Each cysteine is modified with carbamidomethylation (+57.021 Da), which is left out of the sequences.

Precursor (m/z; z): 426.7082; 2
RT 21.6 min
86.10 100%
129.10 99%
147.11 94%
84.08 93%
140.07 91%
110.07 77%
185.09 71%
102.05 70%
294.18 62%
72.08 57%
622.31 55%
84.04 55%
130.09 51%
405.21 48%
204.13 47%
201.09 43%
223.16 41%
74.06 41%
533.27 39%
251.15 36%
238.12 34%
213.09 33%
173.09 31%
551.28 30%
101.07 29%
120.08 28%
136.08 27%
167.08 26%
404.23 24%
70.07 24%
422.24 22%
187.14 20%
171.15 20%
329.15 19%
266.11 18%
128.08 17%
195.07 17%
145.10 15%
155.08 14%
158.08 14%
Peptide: ETAEQFK (almost certain, 99%)
Mods: none; Molecular formula: C37H57N9O14; Theoretical neutral mass: 851.4025 Da; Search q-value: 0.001; Taxon: Saccharomyces cerevisiae
Annotation:
m/z 74.06: T immonium
m/z 84.04: E-18 immonium
m/z 84.08: K-17 immonium
m/z 101.07: Q immonium
m/z 102.05: a1
m/z 120.08: F immonium
m/z 129.10: y1-18
m/z 130.09: y1-17
m/z 147.11: y1
m/z 213.09: b2-18
m/z 294.18: y2
m/z 329.15: int. AEQ
m/z 404.23: y3-18
m/z 405.21: y3-17
m/z 422.24: y3
m/z 533.27: y4-18
m/z 551.28: y4
m/z 622.31: y5

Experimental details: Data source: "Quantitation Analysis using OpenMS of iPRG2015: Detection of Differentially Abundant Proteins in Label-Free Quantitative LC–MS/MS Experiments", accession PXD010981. Organism of origin: Saccharomyces cerevisiae. Recorded for this sample: strain: S288c (ATCC 204508); material: tryptic digest of whole cells with spiked-in protein digests; spike-in mixture: sample 1. Peptides were generated by digestion with trypsin. Setup: Q Exactive, HCD.